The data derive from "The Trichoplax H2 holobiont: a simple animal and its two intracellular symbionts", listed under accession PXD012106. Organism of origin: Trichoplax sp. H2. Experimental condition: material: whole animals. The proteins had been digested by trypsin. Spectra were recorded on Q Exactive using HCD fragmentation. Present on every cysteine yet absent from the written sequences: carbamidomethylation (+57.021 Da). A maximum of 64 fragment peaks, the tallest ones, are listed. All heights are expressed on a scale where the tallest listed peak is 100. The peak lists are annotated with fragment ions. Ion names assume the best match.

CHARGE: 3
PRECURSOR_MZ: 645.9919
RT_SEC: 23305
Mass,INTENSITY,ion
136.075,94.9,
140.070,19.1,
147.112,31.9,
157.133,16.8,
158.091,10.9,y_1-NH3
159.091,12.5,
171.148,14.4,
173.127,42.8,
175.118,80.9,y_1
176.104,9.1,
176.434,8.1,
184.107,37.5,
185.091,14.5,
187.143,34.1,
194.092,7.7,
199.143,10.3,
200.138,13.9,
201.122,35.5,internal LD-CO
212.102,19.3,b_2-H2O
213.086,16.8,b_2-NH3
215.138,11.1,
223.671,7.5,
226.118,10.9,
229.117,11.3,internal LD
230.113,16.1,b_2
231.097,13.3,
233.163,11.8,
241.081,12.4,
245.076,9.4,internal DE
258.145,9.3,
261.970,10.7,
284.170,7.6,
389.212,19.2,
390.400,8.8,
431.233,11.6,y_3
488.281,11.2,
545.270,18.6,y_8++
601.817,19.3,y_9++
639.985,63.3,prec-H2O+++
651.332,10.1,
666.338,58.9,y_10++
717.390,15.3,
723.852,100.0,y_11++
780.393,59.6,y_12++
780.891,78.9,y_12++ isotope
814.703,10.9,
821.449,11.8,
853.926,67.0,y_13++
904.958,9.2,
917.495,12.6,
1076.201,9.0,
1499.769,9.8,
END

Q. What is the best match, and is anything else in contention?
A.
- QTFLDELMREELQQR, 0.99

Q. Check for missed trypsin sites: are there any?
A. Cleavage did not occur after R9; the total is 1.

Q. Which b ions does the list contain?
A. b2.